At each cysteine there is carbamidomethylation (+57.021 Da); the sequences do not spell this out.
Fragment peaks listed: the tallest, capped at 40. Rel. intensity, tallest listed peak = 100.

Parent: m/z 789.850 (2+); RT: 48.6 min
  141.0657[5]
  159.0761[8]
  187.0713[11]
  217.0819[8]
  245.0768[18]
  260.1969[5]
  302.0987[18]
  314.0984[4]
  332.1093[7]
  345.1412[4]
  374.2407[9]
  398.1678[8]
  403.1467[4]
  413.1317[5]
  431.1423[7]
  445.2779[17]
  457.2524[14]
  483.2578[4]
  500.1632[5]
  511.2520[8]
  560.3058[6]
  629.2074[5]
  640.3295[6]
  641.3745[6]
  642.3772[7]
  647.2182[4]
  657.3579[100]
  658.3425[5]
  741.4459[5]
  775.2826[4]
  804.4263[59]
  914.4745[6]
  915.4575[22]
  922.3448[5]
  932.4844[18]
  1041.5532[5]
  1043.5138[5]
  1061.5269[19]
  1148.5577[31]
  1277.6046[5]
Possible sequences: {"GEDESEQFPDANLK": "99%"}
PTMs: none
Cleavages seen: 11 of 13
Protein: Uncharacterized protein (KIW84_076220, A0A9D4VXI3)
Location: 17-30
Organism: Pisum sativum
Residues whose order the peaks leave open: G1-E2, L13-K14
Ions assigned:
260.1969,y(2)
374.2407,y(3)
445.2779,y(4)
560.3058,y(5)
657.3579,y(6)
804.4263,y(7)
932.4844,y(8)
1061.5269,y(9)
1148.5577,y(10)
1277.6046,y(11)
187.0713,b(2)
302.0987,b(3)
431.1423,b(4)
647.2182,b(6)
775.2826,b(7)
922.3448,b(8)
640.3295,y(6)-17
914.4745,y(8)-18
915.4575,y(8)-17
1043.5138,y(9)-18
413.1317,b(4)-18
500.1632,b(5)-18
629.2074,b(6)-18
159.0761,a(2)
403.1467,a(4)
217.0819,ES internal
245.0768,ED internal
314.0984,DES-18 internal
332.1093,DES internal
345.1412,SEQ internal
398.1678,PDAN internal
511.2520,PDANL internal

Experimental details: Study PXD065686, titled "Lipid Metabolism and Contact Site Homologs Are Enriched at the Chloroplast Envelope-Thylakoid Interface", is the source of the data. Sample: Lathyrus oleraceus. Experimental condition: material: chloroplast membrane fraction; extract: sucrose gradient membrane fraction, in-gel tryptic digest. Protein cleavage by trypsin. Measurements were performed with Orbitrap Eclipse as the instrument.